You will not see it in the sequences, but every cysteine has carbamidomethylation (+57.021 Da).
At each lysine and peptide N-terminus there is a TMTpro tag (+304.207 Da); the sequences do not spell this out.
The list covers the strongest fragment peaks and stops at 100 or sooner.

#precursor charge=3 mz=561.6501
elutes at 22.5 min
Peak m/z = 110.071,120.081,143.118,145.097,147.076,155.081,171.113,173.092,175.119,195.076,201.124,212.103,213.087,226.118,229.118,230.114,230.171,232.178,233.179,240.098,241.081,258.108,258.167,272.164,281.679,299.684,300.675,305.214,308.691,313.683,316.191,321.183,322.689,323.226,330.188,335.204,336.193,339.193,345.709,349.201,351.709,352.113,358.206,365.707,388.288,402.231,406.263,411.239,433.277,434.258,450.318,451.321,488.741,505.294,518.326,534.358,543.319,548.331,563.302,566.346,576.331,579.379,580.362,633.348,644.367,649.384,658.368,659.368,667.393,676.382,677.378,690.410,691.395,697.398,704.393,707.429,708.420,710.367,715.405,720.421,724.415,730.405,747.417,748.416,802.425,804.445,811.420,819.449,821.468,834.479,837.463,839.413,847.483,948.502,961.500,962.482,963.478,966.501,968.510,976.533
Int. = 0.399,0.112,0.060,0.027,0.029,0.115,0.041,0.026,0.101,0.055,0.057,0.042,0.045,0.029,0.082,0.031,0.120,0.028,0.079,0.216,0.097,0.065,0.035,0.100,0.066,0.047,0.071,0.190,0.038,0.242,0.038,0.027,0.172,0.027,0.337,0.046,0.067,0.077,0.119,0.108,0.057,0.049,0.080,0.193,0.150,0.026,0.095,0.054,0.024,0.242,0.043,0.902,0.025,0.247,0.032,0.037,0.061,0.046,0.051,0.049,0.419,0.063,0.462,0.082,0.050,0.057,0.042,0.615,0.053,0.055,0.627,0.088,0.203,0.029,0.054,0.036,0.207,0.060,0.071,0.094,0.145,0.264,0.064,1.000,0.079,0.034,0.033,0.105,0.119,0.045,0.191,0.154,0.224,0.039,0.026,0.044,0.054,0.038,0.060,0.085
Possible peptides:
1. THTAFPGTDK (99%)
Elemental formula: C63[13C]14H121N15[15N]4O22; Monoisotopic mass: 1681.9285 Da; Precursor error: +0.0 ppm; Share of listed intensity explained: 26%; Bonds covered: 9 of 9; Measured neutral mass: 1681.928 Da; Order not fixed by the main ion series: none
Peaks accounted for: immonium H 110.071; immonium F 120.081; b2++ 272.164; intact tag 305.214; b3-H2O++ 313.683; b3++ 322.689; b4-H2O++ 349.201; b4++ 358.206; y5-H2O++ 402.231; b1+ 406.263; y5++ 411.239; y1+ 451.321; b2+ 543.319; y2-H2O+ 548.331; y2+ 566.346; b3+ 644.367; y3-H2O+ 649.384; y3+ 667.393; b4-H2O+ 697.398; b4+ 715.405; y4+ 724.415; y5-NH3+ 804.445; y5+ 821.468
Probable co-eluting peptide: EAATAVEQEK, 3+, precursor 561.99. Ions: b2+ 505.294; b3+ 576.331; y2+ 580.362; b4+ 677.378; y3+ 708.420; b5+ 748.416; y4+ 837.463; b6+ 847.483

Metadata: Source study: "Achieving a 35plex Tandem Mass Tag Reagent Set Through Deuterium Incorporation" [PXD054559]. The sample originates from Homo sapiens. Sample conditions: material: cells. Enzyme used for proteolysis: trypsin. Which fragmentation method? HCD.